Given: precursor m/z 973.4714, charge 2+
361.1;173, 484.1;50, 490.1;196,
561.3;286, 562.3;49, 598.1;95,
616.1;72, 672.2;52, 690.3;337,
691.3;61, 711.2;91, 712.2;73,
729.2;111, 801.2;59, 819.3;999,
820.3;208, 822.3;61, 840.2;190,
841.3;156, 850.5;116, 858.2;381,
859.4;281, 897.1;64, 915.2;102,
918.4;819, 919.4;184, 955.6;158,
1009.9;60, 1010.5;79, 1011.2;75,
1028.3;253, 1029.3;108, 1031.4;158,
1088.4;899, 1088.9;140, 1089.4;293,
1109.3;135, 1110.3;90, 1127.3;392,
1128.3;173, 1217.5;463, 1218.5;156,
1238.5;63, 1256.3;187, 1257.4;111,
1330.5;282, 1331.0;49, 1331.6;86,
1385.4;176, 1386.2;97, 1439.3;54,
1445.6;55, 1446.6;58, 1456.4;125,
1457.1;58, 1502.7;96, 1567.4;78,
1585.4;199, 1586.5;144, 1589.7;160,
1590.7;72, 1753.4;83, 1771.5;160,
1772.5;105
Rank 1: LDQSGDLEGLVEEAESVR 0.99
Formula: C80H132N22O34; Monoisotopic mass: 1944.9276 Da; Explained intensity: 84%; Backbone bonds with an ion: 14 of 17; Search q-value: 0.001; Taxon: Halobacterium salinarum; Observed mass: 1944.928 Da
Peak annotations:
y3 361.1
b5-NH3 484.1
y4 490.1
y5 561.3
y5 M+1 562.3
b6-H2O 598.1
b6 616.1
y6-H2O 672.2
y6 690.3
y6 M+1 691.3
b7-H2O 711.2
b7 729.2
y7-H2O 801.2
y7 819.3
y7 M+1 820.3
b8-H2O 840.2
y16-H2O²⁺ 850.5
b8 858.2
b9-H2O 897.1
b9 915.2
y8 918.4
y8 M+1 919.4
b10-H2O 1010.5
b10 1028.3
b10 M+1 1029.3
y9 1031.4
y10 1088.4
b11-H2O 1109.3
b11-H2O M+1 1110.3
b11 1127.3
b11 M+1 1128.3
y11 1217.5
y11 M+1 1218.5
b12-H2O 1238.5
b12 1256.3
b12 M+1 1257.4
y12 1330.5
b13 1385.4
y13 1445.6
y13 M+1 1446.6
b14 1456.4
y14 1502.7
b15 1585.4
b15 M+1 1586.5
y15 1589.7
y15 M+1 1590.7
b17 1771.5
b17 M+1 1772.5

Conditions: Organisms in this study: Halobacterium salinarum and Homo sapiens. The study monitors systematic precursor mass shifts in high-resolution LC-MS/MS proteomics data, using tryptic digests of Halobacterium salinarum NRC-1 lysates, including a gas vesicle-depleted lysate, and human lung adenocarcinoma cell line lysates. This run is a gas vesicle-depleted lysate of H. salinarum NRC-1. Protein cleavage by trypsin. The fragmentation method was CID, and the measurements were made on LTQ Orbitrap. Fragment masses are of low resolution, good to about 0.5 m/z.